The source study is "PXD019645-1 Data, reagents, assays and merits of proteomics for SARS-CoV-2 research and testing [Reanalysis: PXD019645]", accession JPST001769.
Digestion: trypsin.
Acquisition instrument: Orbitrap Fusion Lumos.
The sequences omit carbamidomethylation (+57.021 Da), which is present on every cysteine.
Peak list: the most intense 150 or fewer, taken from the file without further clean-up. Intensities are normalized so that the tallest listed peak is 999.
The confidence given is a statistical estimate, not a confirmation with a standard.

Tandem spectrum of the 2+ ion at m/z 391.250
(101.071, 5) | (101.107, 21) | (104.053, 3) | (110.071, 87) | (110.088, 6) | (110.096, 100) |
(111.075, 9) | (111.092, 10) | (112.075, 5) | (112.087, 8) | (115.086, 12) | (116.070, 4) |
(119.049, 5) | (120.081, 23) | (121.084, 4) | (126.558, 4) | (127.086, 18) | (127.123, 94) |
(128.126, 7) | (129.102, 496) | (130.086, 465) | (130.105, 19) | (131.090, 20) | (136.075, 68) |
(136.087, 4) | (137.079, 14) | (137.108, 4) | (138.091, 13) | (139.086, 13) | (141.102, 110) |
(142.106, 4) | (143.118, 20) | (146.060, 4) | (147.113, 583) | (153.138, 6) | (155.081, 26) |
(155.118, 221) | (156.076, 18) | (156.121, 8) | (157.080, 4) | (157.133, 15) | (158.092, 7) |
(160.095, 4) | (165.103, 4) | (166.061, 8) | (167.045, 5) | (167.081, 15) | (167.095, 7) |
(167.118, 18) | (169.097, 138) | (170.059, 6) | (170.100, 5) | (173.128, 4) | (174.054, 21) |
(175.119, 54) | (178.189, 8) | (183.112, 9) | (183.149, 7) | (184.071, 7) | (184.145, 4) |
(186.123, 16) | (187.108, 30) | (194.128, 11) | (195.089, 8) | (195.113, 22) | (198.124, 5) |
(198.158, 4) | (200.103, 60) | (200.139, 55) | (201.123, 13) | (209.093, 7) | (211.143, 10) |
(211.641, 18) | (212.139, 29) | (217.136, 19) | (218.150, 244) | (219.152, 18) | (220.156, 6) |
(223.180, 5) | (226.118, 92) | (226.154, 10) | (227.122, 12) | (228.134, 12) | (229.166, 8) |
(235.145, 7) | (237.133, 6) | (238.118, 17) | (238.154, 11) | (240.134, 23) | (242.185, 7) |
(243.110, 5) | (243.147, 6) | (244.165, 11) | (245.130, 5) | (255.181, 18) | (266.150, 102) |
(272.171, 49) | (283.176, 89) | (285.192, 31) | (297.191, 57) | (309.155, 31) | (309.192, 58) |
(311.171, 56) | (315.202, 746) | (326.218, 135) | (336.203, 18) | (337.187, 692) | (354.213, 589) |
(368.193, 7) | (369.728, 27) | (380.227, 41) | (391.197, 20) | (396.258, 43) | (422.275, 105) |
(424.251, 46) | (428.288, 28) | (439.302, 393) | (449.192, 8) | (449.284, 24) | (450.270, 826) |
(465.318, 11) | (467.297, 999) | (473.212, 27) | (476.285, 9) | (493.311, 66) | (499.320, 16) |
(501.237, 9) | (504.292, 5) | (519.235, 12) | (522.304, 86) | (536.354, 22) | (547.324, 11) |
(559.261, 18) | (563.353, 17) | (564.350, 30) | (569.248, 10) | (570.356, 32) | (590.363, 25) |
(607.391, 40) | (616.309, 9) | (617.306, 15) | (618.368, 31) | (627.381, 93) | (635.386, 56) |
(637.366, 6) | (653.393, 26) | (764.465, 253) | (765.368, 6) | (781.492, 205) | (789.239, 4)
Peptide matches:
1) KAVPAPAK | weak
2) KAVAPPAK | very weak
Observed mass: 780.485 Da
Peak identities for the first candidate: 101.107 (a1) | 129.102 (y1-H2O) | 130.086 (y1-NH3) | 130.105 (y1-H2O iso1) | 131.090 (y1-NH3 iso1) | 141.102 (PA-CO internal) | 142.106 (PA-CO internal iso1) | 147.113 (y1) | 169.097 (PA internal) | 170.100 (PA internal iso1) | 183.112 (b2-NH3) | 200.139 (b2) | 201.123 (y2-NH3) | 218.150 (y2) | 219.152 (y2 iso1) | 220.156 (y2 iso2) | 240.134 (APA internal) | 266.150 (PAP internal) | 297.191 (y3-H2O) | 309.192 (b7-H2O++) | 315.202 (y3) | 337.187 (PAPA internal) | 396.258 (b4) | 439.302 (a5) | 449.284 (b5-H2O) | 450.270 (b5-NH3) | 467.297 (b5) | 536.354 (a6) | 547.324 (b6-NH3) | 564.350 (b6) | 607.391 (a7) | 635.386 (b7) | 653.393 (y7) | 781.492 (precursor)